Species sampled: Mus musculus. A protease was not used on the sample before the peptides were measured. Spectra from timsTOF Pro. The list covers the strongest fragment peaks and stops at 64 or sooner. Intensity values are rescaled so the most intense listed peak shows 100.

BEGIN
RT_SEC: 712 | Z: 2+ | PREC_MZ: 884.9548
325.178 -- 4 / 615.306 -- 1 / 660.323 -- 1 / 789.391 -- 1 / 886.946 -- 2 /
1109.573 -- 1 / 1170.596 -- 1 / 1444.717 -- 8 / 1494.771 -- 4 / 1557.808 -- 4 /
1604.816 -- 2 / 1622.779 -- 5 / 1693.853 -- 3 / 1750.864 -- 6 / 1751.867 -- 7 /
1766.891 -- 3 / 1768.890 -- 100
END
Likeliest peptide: NPLPSKETIEQEKQAG
Est. probability: 90%
Not ruled out: nothing close
Modified residues: none
Theoretical neutral mass: 1767.9003 Da
Precursor error: -3.0 ppm
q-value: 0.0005
Protein: Thymosin beta-4 (Tmsb4x, P20065)
Species: Mus musculus
Measured neutral mass: 1767.895 Da
Order not fixed by the main ion series: N1-P2, P4-E10, Q11-K13, Q14-A15
Explained peaks:
mz,ion
325.18,b3+
660.32,y6+
1109.57,b10+
1444.72,y13+
1494.77,b13+
1557.81,y14+
1604.82,b14-H2O+
1693.85,b15+
1768.89,parent+